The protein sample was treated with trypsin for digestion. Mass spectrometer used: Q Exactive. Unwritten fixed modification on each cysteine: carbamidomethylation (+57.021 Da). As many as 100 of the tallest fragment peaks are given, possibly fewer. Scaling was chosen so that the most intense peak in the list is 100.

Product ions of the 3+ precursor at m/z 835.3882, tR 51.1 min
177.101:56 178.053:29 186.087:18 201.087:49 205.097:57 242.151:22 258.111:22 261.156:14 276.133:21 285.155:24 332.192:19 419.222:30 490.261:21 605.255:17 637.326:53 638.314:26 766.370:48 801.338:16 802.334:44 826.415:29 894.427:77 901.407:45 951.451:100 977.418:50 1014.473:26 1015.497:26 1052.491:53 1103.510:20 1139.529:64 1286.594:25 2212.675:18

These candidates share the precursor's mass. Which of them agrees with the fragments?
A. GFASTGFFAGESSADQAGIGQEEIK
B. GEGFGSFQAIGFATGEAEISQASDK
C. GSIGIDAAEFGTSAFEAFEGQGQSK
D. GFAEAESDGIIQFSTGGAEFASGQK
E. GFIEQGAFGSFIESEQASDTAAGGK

Which one? D, GFAEAESDGIIQFSTGGAEFASGQK. A count of matched b and y ions gives 2 for A, 0 for B, 2 for C, 14 for D and 4 for E.

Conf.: confident, 99%
Annotated peaks: 177.101 a2 | 186.087 GQ internal | 201.087 AE internal | 205.097 b2 | 242.151 IQ internal | 276.133 b3 | 332.192 y3 | 419.222 y4 | 490.261 y5 | 605.255 b6 | 637.326 y6 | 766.370 y7 | 894.427 y9 | 951.451 y10 | 977.418 b10 | 1052.491 y11 | 1139.529 y12 | 1286.594 y13